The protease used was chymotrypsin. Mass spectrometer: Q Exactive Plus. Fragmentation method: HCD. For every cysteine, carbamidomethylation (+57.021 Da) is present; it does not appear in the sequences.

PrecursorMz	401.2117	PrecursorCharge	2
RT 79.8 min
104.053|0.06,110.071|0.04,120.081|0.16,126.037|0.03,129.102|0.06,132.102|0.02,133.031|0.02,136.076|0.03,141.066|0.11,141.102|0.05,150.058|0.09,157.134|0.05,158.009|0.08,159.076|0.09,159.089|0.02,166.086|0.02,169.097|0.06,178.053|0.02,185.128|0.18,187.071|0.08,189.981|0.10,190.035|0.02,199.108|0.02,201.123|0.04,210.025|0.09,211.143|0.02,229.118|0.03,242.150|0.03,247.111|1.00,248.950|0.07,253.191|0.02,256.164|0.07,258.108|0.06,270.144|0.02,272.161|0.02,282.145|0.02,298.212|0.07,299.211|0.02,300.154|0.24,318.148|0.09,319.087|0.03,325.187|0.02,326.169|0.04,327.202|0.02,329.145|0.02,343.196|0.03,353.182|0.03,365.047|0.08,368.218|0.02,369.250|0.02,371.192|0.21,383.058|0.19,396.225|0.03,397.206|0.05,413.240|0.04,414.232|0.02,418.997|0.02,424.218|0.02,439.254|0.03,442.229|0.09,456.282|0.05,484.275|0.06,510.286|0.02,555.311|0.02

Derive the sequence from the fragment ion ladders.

Taking the precursor at m/z 401.2117 with its charge of 2+, we get a neutral mass of 800.409 Da.

The y ladder begins at 19.018 (water plus a proton) and is read from the C-terminus:
y1 150.058: +131.040 = M
y2 247.111: +97.053 = P
y3 318.148: +71.037 = A
Spacing between the final y ion and MH+: 483.27 = residues not identified by this step

From a start of one proton (1.007), the b ions read from the N-terminal end:
b? 187.071: +186.064 = possibly W, or A + D, or E + G (order not shown)
b? 300.154: +113.083 = L/I
b? 371.192: +71.038 = A
b? 484.275: +113.083 = L/I
b? 555.311: +71.036 = A
From the final b ion to the full peptide (MH+, water subtracted): 228.09 = possibly D + L/I, or E + V, or M + P, or N + N (order not shown)

Result: {186.064}LALAPM, incomplete where a mass is shown. Mass does not tell L from I, so L stands for either.

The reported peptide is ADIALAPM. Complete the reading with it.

AD weighs 186.064, for the gap of 186.064.
Total: 800.410 Da calculated, 800.409 Da from the precursor.

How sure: almost certain, 99%
Peak annotations: 150.058 is y1+; 247.111 is y2+; 318.148 is y3+; 187.071 is b2+; 300.154 is b3+; 371.192 is b4+; 484.275 is b5+; 555.311 is b6+; 282.145 is b3-H2O+; 353.182 is b4-H2O+; 159.076 is a2+; 272.161 is a3+; 343.196 is a4+; 456.282 is a5+; 141.102 is internal AP-CO; 157.134 is internal IA-CO; 169.097 is internal AP; 185.128 is internal IA; 201.123 is internal DI-CO; 229.118 is internal DI; 256.164 is internal ALA; 298.212 is internal IAL; 369.250 is internal IALA; 413.240 is internal DIAL; 104.053 is imm M